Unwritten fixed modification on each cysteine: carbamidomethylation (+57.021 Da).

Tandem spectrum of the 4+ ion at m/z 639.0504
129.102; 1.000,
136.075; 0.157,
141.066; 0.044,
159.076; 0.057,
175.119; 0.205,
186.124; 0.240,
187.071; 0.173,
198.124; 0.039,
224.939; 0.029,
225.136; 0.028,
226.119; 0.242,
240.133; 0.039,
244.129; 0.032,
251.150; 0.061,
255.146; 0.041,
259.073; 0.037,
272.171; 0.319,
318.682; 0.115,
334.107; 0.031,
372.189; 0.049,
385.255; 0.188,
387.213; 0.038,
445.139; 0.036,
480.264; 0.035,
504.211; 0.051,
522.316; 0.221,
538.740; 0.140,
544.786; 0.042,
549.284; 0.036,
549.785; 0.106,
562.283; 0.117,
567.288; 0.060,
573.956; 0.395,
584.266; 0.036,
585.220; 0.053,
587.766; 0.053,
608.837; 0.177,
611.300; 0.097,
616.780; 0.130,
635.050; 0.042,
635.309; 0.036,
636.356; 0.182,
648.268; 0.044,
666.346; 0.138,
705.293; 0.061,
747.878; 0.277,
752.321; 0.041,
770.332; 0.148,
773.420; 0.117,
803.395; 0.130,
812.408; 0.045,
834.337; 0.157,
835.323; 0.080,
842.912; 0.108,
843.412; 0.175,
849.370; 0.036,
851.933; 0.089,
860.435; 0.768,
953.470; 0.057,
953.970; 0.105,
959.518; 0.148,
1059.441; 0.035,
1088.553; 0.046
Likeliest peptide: GKGEEM(ox)GEPQYDKEVSHNHLPR, almost certain
Mods: oxidation on M6 | Precursor error: +0.4 ppm | Observed mass: 2552.172 Da | Stretches of unproven order: G1-K2, G3-E4, E5-M6, P9-Q10, V15-S16
Peak labels: 136.075 (Y immonium) | 159.076 (int GE-CO) | 175.119 (y1) | 186.124 (b2) | 187.071 (int GE) | 225.136 (b3-H2O) | 226.119 (b3-NH3) | 244.129 (int DK) | 251.150 (int HL) | 255.146 (y2-NH3) | 272.171 (y2) | 318.682 (y5++) | 334.107 (int EM(ox)G) | 372.189 (b4) | 385.255 (y3) | 387.213 (y6++) | 480.264 (y8++) | 504.211 (int PQYD) | 522.316 (y4) | 544.786 (y9++) | 573.956 (y14+++) | 584.266 (b6-CH4SO) | 608.837 (y10++) | 636.356 (y5) | 648.268 (b6) | 666.346 (y11++) | 705.293 (b7) | 747.878 (y12++) | 770.332 (b8-CH4SO) | 773.420 (y6) | 803.395 (y13-NH3++) | 834.337 (b8) | 843.412 (y7-NH3) | 851.933 (y14-NH3++) | 953.470 (y16++) | 953.970 (y16++ iso1) | 959.518 (y8) | 1059.441 (b10) | 1088.553 (y9)

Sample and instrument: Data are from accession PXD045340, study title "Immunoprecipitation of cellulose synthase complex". Sample origin: Arabidopsis thaliana. The sample: material: seedlings; genotype: expressing LTi6b-GFP; treatment: control bait LTi6b-GFP; time: 10 days old; extract: GFP-Trap immunoprecipitation, on-bead trypsin digest. Digestion enzyme: trypsin. Acquisition: HCD on Q Exactive.